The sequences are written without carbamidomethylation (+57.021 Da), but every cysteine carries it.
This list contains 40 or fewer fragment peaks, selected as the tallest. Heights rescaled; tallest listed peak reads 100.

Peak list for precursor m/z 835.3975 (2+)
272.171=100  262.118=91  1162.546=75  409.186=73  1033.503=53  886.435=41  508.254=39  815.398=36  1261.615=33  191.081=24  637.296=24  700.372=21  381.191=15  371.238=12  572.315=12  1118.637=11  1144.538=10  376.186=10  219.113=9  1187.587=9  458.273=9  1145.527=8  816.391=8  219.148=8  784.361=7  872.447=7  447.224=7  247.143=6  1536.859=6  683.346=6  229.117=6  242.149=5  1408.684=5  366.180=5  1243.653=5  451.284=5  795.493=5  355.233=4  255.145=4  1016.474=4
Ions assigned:
272.17 y2
371.24 y3
458.27 y4
572.32 y5
700.37 y6
815.40 y7
886.44 y8
1033.50 y9
1162.55 y10
1261.62 y11
1408.68 y12
191.08 b1
262.12 b2
409.19 b3
508.25 b4
637.30 b5
784.36 b6
255.15 y2-17
683.35 y6-17
1016.47 y9-17
1144.54 y10-18
1145.53 y10-17
381.19 a3
219.11 internal AF
219.15 internal FV-28
229.12 internal VE
247.14 internal FV
376.19 internal FVE
447.22 internal AFVE
Plausible peptides:
1) [Carbamyl]-FAFVEFADQNSVPR	99%
PTMs: carbamylation on the N-terminus
Molecular formula: C76H108N20O23
Calculated mass: 1668.7896 Da
Precursor mass error: -5.5 ppm
Cleavages seen: 12 of 13
From protein: Splicing regulatory glutamine/lysine-rich protein 1 (SREK1, Q8WXA9)
Protein positions: 108-121
Taxon: Homo sapiens

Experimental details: The sample was prepared from Homo sapiens. Sample details: strain: BT-474; material: cultured breast cancer cells; extract: full proteome, hydrophilic strong anion exchange fractionation; fraction: 12. The protease used was trypsin. Fragmentation used: HCD.